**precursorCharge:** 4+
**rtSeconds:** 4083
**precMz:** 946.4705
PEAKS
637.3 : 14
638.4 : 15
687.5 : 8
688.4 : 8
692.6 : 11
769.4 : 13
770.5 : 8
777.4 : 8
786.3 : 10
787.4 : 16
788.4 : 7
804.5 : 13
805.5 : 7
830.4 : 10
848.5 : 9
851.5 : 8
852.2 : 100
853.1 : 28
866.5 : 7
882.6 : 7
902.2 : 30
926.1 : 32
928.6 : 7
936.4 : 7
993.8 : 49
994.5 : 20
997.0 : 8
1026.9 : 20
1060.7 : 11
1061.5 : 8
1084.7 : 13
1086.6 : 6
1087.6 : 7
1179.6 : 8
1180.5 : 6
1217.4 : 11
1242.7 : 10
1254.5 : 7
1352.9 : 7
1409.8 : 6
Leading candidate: VFGNDATVGFAGSQGNFQLNVFKPVMAHAC[Carbamidomethyl]LESIR as its M+1 isotope
Probability: 45%
Not ruled out: VFGNDATVGFAGSQGNFQLN[Deamidated]VFKPVMAHAC[Carbamidomethyl]LESIR (10%); VFGNDATVGFAGSQGN[Deamidated]FQLNVFKPVMAHAC[Carbamidomethyl]LESIR (10%); VFGNDATVGFAGSQGNFQ[Deamidated]LNVFKPVMAHAC[Carbamidomethyl]LESIR (5%)
Precursor neutral mass: 3781.853 Da (M+1 peak)
Fragment ions, assuming the first:
* 692.6 = y12²⁺
* 777.4 = y6
* 786.3 = b8-H2O or y20-H2O³⁺
* 787.4 = b8-NH3
* 788.4 = b8-NH3 M+1
* 804.5 = b8
* 805.5 = b8 M+1
* 830.4 = y7-H2O or y14²⁺
* 848.5 = y7
* 902.2 = y24³⁺
* 1026.9 = y28³⁺

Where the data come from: Derived from Cutibacterium granulosum DSM 20700. The digesting enzyme was trypsin. Which instrument and fragmentation? Orbitrap Fusion Lumos and CID. Expect fragment mass errors of up to 0.5 m/z.